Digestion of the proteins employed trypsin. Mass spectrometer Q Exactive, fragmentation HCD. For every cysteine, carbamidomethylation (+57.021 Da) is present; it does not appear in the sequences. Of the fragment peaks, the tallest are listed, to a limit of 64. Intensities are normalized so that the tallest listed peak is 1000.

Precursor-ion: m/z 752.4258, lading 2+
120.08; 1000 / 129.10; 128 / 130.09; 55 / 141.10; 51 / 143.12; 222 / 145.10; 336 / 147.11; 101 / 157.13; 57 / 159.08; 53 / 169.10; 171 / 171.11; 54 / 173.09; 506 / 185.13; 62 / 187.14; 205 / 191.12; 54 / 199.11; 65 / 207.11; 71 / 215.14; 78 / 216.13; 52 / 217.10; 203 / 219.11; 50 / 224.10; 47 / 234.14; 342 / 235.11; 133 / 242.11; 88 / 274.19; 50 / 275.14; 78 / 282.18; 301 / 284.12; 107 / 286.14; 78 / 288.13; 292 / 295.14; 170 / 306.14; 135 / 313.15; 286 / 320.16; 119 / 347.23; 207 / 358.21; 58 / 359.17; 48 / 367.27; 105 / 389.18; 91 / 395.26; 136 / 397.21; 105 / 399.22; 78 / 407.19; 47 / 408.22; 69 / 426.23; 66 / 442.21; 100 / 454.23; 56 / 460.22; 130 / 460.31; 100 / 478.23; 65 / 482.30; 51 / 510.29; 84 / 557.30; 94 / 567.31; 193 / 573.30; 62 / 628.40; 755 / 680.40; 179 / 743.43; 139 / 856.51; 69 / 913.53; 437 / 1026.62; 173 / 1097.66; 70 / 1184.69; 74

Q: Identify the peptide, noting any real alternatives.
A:
1. TAFSALGLDPALISK (99%)

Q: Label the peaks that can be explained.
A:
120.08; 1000 [immonium F] / 129.10; 128 [y1-18] / 130.09; 55 [y1-17] / 141.10; 51 [PA-28 internal] / 143.12; 222 [LG-28 internal] / 145.10; 336 [a2] / 147.11; 101 [y1] / 157.13; 57 [AL-28 internal] / 159.08; 53 [SA internal] / 169.10; 171 [PA internal] / 171.11; 54 [LG internal] / 173.09; 506 [b2] / 185.13; 62 [AL internal] / 187.14; 205 [unassigned] / 191.12; 54 [AF-28 internal] / 199.11; 65 [unassigned] / 207.11; 71 [FS-28 internal] / 215.14; 78 [unassigned] / 216.13; 52 [y2-18] / 217.10; 203 [FS-18 internal] / 219.11; 50 [AF internal] / 224.10; 47 [unassigned] / 234.14; 342 [y2] / 235.11; 133 [FS internal] / 242.11; 88 [unassigned] / 274.19; 50 [unassigned] / 275.14; 78 [unassigned] / 282.18; 301 [PAL internal] / 284.12; 107 [DPA internal] / 286.14; 78 [GLD internal] / 288.13; 292 [AFS-18 internal] / 295.14; 170 [unassigned] / 306.14; 135 [AFS internal] / 313.15; 286 [unassigned] / 320.16; 119 [b3] / 347.23; 207 [y3] / 358.21; 58 [unassigned] / 359.17; 48 [unassigned] / 367.27; 105 [unassigned] / 389.18; 91 [b4-18] / 395.26; 136 [PALI internal] / 397.21; 105 [LDPA internal] / 399.22; 78 [LGLD internal] / 407.19; 47 [b4] / 408.22; 69 [unassigned] / 426.23; 66 [unassigned] / 442.21; 100 [unassigned] / 454.23; 56 [unassigned] / 460.22; 130 [b5-18] / 460.31; 100 [y4] / 478.23; 65 [b5] / 482.30; 51 [PALIS internal] / 510.29; 84 [unassigned] / 557.30; 94 [unassigned] / 567.31; 193 [unassigned] / 573.30; 62 [b6-18] / 628.40; 755 [y6] / 680.40; 179 [unassigned] / 743.43; 139 [y7] / 856.51; 69 [y8] / 913.53; 437 [y9] / 1026.62; 173 [y10] / 1097.66; 70 [y11] / 1184.69; 74 [y12]

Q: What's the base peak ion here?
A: m/z 120.08 is assigned as immonium F, that is, the immonium ion of phenylalanine.

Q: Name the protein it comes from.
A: Membrane protein (VSAL_I0405, B6ELM7), residues 116 to 130.